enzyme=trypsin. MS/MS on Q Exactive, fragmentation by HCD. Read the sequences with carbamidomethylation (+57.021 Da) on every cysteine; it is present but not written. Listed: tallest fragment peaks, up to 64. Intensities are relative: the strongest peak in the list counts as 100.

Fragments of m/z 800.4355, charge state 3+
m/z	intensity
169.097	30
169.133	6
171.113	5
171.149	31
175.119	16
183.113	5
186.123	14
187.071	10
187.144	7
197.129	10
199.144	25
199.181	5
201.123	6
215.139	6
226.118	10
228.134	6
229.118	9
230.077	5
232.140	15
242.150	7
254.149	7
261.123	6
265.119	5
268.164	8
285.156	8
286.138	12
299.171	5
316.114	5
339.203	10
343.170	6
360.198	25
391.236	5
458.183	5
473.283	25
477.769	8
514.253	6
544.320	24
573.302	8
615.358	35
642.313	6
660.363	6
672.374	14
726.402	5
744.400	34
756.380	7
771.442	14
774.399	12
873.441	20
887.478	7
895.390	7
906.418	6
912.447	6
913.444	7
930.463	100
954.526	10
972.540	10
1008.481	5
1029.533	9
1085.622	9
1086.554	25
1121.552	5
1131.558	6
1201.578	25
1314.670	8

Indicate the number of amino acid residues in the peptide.
23 residues.

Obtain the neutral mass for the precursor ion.
Mass (neutral) 2398.285 Da, computed as (m/z − 1.00728) × 3.

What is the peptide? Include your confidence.
VVINKDTTTIIDGVGEEAAIQGR
Confidence: 0.90

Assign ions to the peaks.
* 171.149 = a2
* 175.119 = y1
* 187.071 = int GE
* 187.144 = int TI-CO
* 197.129 = int TI-H2O
* 199.144 = b2
* 201.123 = int ID-CO
* 215.139 = int TI
* 228.134 = int IN
* 229.118 = int ID
* 232.140 = y2
* 242.150 = int IQ
* 286.138 = int IDG
* 299.171 = int IQG
* 316.114 = int GEE
* 343.170 = y3-NH3
* 360.198 = y3
* 473.283 = y4
* 477.769 = b9-H2O++
* 544.320 = y5
* 615.358 = y6
* 744.400 = y7
* 873.441 = y8
* 912.447 = y9-H2O
* 913.444 = y9-NH3
* 930.463 = y9
* 954.526 = b9-H2O
* 972.540 = b9
* 1029.533 = y10
* 1085.622 = b10
* 1086.554 = y11
* 1201.578 = y12
* 1314.670 = y13

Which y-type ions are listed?
y1, y2, y3, y4, y5, y6, y7, y8, y9, y10, y11, y12 and y13.